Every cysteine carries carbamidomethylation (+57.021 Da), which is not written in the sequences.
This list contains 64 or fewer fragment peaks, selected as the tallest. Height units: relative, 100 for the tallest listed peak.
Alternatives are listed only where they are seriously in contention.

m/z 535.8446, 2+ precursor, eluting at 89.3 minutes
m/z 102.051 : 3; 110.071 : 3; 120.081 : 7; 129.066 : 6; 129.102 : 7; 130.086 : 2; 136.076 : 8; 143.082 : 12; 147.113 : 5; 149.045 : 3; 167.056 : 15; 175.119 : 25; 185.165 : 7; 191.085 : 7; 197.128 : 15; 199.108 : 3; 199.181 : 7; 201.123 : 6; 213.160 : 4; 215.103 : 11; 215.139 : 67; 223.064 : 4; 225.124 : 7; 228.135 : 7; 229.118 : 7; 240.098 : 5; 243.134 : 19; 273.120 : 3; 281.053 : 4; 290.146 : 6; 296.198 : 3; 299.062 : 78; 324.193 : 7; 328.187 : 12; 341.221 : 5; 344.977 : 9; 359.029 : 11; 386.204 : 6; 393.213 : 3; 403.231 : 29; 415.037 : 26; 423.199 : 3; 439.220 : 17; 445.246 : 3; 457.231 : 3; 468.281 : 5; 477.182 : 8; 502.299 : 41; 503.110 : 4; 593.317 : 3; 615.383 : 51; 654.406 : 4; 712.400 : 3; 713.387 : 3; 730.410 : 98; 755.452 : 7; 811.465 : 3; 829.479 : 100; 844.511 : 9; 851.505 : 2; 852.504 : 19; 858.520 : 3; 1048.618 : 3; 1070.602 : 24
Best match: LIDGLVISIK (tentative)
Precursor neutral mass: 1069.675 Da
Peak annotations: 844.511 is y8; 324.193 is b3-H2O; 129.102 is y1-H2O; 199.181 is a2; 147.113 is y1; 130.086 is y1-NH3
Likely co-fragmented peptide: EIVDLVLDR, charge 2, m/z 536.31; its peaks: 175.119 is y1; 243.134 is b2; 290.146 is y2; 403.231 is y3; 457.231 is b4; 502.299 is y4; 615.383 is y5; 730.410 is y6; 829.479 is y7

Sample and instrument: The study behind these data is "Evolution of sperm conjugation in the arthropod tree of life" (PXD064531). Experimental condition: organism: Cuerna striata; material: spermatostyles (pooled from several males); extract: SDS-PAGE gel slice, in-gel tryptic digest; fraction: gel slice 4. The digesting enzyme was trypsin. The peptides were measured on Orbitrap Fusion Lumos.